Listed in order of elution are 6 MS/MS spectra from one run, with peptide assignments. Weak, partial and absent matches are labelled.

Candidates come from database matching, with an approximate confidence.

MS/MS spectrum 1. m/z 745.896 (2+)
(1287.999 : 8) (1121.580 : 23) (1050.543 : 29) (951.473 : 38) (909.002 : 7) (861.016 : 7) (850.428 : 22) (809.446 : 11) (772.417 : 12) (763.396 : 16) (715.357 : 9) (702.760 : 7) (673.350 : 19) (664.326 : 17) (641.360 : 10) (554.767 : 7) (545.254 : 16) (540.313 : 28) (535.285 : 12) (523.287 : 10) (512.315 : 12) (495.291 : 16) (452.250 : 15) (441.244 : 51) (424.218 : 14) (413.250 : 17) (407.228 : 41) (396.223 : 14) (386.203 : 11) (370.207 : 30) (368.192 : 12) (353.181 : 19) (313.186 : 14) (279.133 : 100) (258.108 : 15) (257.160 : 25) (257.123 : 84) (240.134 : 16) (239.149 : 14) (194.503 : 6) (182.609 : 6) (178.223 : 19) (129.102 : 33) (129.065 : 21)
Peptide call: GAQLAVTSVEQKPY, 99%
Formula: C66H107N17O22
Protein match: DNA topoisomerase 1 (topA, A0R5D9)
Location: 283-296
Specificity: one end was not made by the enzyme
Peaks accounted for: b2 at 129.065, b3 at 257.123, internal-QK at 257.160, internal-EQ at 258.108, y2 at 279.133, internal-AQL at 313.186, b4-NH3 at 353.181, internal-EQK-H2O at 368.192, b4 at 370.207, internal-EQK at 386.203, y3 at 407.228, a5 at 413.250, b5-NH3 at 424.218, b5 at 441.244, a6 at 512.315, b6-NH3 at 523.287, y4 at 535.285, b6 at 540.313, b7 at 641.360, y5 at 664.326, y12-NH3 2+ at 673.350, y6 at 763.396, b9-H2O at 809.446, y7 at 850.428, y8 at 951.473, y9 at 1050.543, y10 at 1121.580

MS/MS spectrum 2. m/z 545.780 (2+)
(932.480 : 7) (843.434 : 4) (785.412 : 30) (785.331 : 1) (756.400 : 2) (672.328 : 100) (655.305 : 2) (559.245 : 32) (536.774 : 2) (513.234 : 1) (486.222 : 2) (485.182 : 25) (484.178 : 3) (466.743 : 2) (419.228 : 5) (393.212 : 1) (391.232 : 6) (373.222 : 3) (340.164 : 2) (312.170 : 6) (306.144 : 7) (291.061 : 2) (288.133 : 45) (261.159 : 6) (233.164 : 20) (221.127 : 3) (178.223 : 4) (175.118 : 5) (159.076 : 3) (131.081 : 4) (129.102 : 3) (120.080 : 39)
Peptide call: GTFIIN[-17.0265]GTER, 70%
Peaks accounted for: immonium F at 120.080, a2 at 131.081, b2 at 159.076, y1 at 175.118, internal-FI-CO at 233.164, internal-FI at 261.159, b3-H2O at 288.133, b3 at 306.144, a4 at 391.232, y7 2+ at 393.212, b4 at 419.228, y8 2+ at 466.743, precursor-H2O 2+ at 536.774, y5 at 559.245, y6-NH3 at 655.305, y6 at 672.328, y7 at 785.412, y8 at 932.480

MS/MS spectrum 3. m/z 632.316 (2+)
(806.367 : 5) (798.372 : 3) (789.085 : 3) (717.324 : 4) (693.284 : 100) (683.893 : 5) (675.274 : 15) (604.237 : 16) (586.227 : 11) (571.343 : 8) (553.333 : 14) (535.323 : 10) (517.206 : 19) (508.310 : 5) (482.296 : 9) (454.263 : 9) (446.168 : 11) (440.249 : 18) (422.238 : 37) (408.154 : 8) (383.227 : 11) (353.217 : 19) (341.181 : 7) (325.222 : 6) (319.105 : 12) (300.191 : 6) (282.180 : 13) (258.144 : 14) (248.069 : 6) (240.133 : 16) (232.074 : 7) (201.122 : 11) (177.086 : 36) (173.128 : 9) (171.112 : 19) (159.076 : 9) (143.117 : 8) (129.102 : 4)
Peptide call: VASISLPTSC[+57.0215]ASA, 99%
Formula: C52H90N14O20S
Protein match: Serine protease 1 (PRSS1, P00760)
Location: 123-135
Specificity: one end was not made by the enzyme
Peaks accounted for: a2 at 143.117, y2-H2O at 159.076, b2 at 171.112, internal-SI-CO at 173.128, y2 at 177.086, internal-SI at 201.122, internal-C[+57.0215]A at 232.074, b3-H2O at 240.133, internal-SC[+57.0215] at 248.069, b3 at 258.144, internal-SC[+57.0215]A at 319.105, b4-H2O at 353.217, y4 at 408.154, b5-H2O at 440.249, internal-PTSC[+57.0215] at 446.168, internal-PTSC[+57.0215]A at 517.206, b6-H2O at 553.333, b6 at 571.343, internal-PTSC[+57.0215]AS at 604.237, y7-H2O at 675.274, y7 at 693.284, y8 at 806.367

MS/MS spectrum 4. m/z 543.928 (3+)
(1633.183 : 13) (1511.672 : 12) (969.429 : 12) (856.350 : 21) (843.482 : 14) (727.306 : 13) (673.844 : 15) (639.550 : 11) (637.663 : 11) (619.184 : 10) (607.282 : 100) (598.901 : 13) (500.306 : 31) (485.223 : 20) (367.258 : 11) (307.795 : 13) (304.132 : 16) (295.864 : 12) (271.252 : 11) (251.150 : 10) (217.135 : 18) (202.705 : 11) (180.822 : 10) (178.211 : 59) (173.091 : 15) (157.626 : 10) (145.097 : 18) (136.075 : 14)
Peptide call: TAMIPFLEHDDANR, 90%
Formula: C70H108N20O23S
Protein match: DNA-directed RNA polymerase subunit beta (rpoB, P60281)
Location: 582-595
Specificity: one end was not made by the enzyme
Peaks accounted for: a2 at 145.097, b2 at 173.091, b3 at 304.132, y8 2+ at 485.223, y10 2+ at 607.282, y6 at 727.306, y7 at 856.350, y8 at 969.429, y13-NH3 at 1511.672

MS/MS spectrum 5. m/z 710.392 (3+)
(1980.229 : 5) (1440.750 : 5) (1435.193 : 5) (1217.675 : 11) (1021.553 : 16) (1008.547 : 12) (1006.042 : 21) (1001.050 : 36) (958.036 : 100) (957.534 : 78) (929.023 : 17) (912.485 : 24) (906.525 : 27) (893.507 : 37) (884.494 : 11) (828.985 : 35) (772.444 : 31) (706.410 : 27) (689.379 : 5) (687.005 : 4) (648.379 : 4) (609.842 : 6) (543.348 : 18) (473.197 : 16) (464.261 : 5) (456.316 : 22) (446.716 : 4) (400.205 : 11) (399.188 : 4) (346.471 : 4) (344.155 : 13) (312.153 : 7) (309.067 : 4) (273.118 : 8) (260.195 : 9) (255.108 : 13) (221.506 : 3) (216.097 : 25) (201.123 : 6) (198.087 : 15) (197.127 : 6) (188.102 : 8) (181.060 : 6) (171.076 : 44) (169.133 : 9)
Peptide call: [+57.0215]-ASGAEIGRIPVDSIYSPVLK, 85%
Formula: C95H157N25O30
Protein match: DNA-directed RNA polymerase subunit alpha (rpoA, A0QSL8)
Location: 154-173
Peaks accounted for: internal-PV-CO at 169.133, a2 at 188.102, internal-PV at 197.127, b2-H2O at 198.087, internal-SI at 201.123, b2 at 216.097, b3-H2O at 255.108, y2 at 260.195, b3 at 273.118, internal-PVD at 312.153, b4 at 344.155, internal-PVDS at 399.188, b8 2+ at 400.205, y4 at 456.316, b5 at 473.197, y5 at 543.348, y6-NH3 at 689.379, y6 at 706.410, y14 2+ at 772.444, y15 2+ at 828.985, y16-H2O 2+ at 884.494, y16 2+ at 893.507, y8 at 906.525, b9 at 912.485, y17 2+ at 929.023, y18 2+ at 957.534, y18 2+ M+1 at 958.036, y19 2+ at 1001.050, y9 at 1021.553, y11 at 1217.675

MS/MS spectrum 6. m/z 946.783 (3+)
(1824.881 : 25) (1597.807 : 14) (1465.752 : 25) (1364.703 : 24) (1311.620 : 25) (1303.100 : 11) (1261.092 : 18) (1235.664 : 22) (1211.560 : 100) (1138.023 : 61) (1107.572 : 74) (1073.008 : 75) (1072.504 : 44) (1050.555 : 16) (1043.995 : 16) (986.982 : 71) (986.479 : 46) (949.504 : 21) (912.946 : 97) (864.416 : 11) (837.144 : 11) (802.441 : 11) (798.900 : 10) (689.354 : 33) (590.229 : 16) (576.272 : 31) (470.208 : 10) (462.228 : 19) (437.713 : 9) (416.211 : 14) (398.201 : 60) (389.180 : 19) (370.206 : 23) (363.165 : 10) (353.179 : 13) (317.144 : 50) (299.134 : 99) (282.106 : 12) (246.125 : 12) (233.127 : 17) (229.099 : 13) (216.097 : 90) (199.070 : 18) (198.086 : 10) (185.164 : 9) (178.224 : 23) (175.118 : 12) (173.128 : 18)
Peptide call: SQTVFMGDFPMMTEKGTFIINGTER with an M+1 precursor, 99%
Formula: C124H193N31O39S3
Protein match: DNA-directed RNA polymerase subunit beta (rpoB, P60281)
Location: 140-164
Peaks accounted for: y1 at 175.118, b2-H2O at 198.086, b2-NH3 at 199.070, b2 at 216.097, internal-PM at 229.099, b3-H2O at 299.134, b3 at 317.144, b4-H2O at 398.201, b4 at 416.211, y4 at 462.228, y5 at 576.272, internal-PMMTE at 590.229, y6 at 689.354, y14 2+ at 798.900, y7 at 802.441, y15 2+ at 864.416, y16 2+ at 912.946, y8 at 949.504, y17 2+ at 986.479, y17 2+ M+1 at 986.982, y18 2+ at 1043.995, y9 at 1050.555, y19 2+ at 1072.504, y19 2+ M+1 at 1073.008, y10 at 1107.572, y20 2+ at 1138.023, y21 2+ at 1211.560, y11 at 1235.664, y22 2+ at 1261.092, y23-NH3 2+ at 1303.100, y23 2+ at 1311.620, y12 at 1364.703, y13 at 1465.752, y16 at 1824.881

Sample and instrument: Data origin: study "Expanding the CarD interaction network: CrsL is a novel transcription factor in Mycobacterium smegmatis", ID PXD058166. Species sampled: Mycolicibacterium smegmatis. Recorded for this sample: material: cells; genotype: CarD-FLAG; treatment: anhydrotetracycline induction; dose: 1 ng/mL anhydrotetracycline; time: exponential phase (6 h); medium: Middlebrook 7H9 with 0.2% glycerol and 0.05% Tween 80; extract: anti-FLAG immunoprecipitation eluate. enzyme=trypsin. MS instrument: Orbitrap Fusion Lumos | fragmentation: HCD.